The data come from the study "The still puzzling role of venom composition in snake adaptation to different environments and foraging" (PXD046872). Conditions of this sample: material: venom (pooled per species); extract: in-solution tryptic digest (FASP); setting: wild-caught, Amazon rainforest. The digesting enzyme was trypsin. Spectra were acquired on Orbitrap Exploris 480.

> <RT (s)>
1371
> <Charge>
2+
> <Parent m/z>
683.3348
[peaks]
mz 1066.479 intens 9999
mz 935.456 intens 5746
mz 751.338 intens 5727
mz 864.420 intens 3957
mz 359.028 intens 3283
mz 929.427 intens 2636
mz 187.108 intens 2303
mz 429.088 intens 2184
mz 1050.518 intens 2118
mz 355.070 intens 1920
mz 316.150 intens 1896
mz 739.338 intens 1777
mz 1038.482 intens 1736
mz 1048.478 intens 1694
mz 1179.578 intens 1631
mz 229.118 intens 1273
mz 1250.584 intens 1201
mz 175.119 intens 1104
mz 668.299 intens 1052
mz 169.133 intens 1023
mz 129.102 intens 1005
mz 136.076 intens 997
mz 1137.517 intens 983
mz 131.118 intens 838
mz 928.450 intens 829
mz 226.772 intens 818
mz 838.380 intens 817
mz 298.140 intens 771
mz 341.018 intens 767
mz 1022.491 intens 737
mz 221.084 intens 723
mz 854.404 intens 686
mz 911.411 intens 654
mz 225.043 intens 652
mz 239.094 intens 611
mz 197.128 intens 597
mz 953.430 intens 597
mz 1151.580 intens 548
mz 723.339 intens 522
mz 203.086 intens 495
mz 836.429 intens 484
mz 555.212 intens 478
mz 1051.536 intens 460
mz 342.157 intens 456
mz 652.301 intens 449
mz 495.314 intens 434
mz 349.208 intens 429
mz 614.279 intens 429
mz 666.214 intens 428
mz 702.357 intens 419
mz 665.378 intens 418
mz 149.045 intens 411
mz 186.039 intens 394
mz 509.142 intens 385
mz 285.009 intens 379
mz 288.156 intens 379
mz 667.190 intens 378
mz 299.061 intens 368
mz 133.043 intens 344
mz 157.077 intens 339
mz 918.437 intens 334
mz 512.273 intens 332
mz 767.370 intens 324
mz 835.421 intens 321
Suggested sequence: LDSPVSNSEHIAP
Confidence: 0.99
Alternatives: none in contention
PTMs: none
Formula: C58H92N16O22
Calculated monoisotopic mass: 1364.6572 Da
Matched intensity: 48%
Cleavages seen: 8 of 12
Neutral mass: 1364.655 Da
Order not shown by the fragments: L1-D2, P4-V5, N7-E9
Assignments: 169.13 int PV-CO, 187.11 y2, 197.13 int PV, 229.12 b2, 288.16 a3, 298.14 b3-H2O, 316.15 b3, 512.27 b5, 614.28 int PVSNSE, 767.37 y7, 854.40 y8, 911.41 b9-H2O, 929.43 b9, 935.46 y9-H2O, 1038.48 a10, 1048.48 b10-H2O, 1050.52 y10, 1066.48 b10, 1179.58 b11, 1250.58 b12